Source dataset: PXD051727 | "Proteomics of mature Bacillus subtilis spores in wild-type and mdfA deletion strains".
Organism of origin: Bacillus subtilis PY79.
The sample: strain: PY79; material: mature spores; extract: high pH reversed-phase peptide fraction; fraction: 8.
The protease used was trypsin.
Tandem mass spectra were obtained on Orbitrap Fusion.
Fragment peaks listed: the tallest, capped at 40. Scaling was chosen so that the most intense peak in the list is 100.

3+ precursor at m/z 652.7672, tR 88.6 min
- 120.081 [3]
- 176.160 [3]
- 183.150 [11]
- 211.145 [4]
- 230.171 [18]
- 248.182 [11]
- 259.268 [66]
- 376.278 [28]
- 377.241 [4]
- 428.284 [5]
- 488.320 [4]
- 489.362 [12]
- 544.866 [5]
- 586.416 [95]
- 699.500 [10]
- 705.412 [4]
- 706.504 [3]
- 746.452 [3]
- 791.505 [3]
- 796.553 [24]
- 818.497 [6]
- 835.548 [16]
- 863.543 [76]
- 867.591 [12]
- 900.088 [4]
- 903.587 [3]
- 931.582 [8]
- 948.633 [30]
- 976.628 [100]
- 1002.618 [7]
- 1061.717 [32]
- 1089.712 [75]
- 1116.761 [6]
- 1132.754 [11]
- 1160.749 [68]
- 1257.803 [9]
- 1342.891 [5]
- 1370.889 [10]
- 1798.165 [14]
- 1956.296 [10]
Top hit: [TMT6plex]-FK[TMT6plex]ELIAPLPLK[TMT6plex]
How sure: 0.99
Modified residues: a TMT 6/10/11-plex tag on the N-terminus, a TMT 6/10/11-plex tag on K2 and a TMT 6/10/11-plex tag on K11 | Formula: C87[13C]12H165N16[15N]3O20 | Error: +0.3 ppm | Cleavages seen: 9 of 10 | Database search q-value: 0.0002 | Precursor neutral mass: 1955.280 Da
Fragment matches: 120.08 -> imm. F; 183.15 -> int PL-CO; 211.15 -> int PL; 230.17 -> intact tag; 376.28 -> y1; 377.24 -> b1; 489.36 -> y2; 586.42 -> y3; 699.50 -> y4; 706.50 -> a2; 796.55 -> y5; 835.55 -> a3; 863.54 -> b3; 867.59 -> y6; 948.63 -> a4; 976.63 -> b4; 1061.72 -> a5; 1089.71 -> b5; 1132.75 -> a6; 1160.75 -> b6; 1257.80 -> b7; 1342.89 -> a8; 1370.89 -> b8; 1956.30 -> p